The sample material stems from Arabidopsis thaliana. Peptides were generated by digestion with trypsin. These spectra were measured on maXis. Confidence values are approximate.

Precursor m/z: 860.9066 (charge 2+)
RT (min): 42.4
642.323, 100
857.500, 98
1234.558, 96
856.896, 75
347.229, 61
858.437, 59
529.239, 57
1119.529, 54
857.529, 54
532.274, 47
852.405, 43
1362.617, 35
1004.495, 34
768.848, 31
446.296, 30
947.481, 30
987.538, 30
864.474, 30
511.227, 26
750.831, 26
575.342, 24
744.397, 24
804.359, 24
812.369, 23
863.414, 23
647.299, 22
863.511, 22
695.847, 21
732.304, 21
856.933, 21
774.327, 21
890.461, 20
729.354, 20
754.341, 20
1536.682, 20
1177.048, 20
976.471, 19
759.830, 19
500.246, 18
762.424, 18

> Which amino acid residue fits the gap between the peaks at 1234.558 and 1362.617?
It works out to 128.059, which fits glutamine (Q) (residue mass 128.059).

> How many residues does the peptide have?
Peptide length = 16 residues.

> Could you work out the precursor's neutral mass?
It is 1719.799 Da, since (m/z − 1.00728) × 2 gives that value.

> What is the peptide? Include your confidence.
1. LASSQDDGGEWEVISK, probability 99%

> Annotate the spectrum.
y(3): 347.229
y(4): 446.296
y(5): 575.342
y(6)-NH3: 744.397
y(14)²⁺: 768.848
b(8): 774.327
y(15)²⁺: 804.359
y(7): 890.461
y(8): 947.481
y(9): 1004.495
y(10): 1119.529
y(11): 1234.558
y(12): 1362.617
y(14): 1536.682

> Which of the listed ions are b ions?
b8.

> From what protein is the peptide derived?
Protein SUPPRESSOR OF GENE SILENCING 3 (SGS3, Q9LDX1), residues 34 to 49; number of other genes with the same peptide: 2.

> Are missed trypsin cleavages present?
None were missed.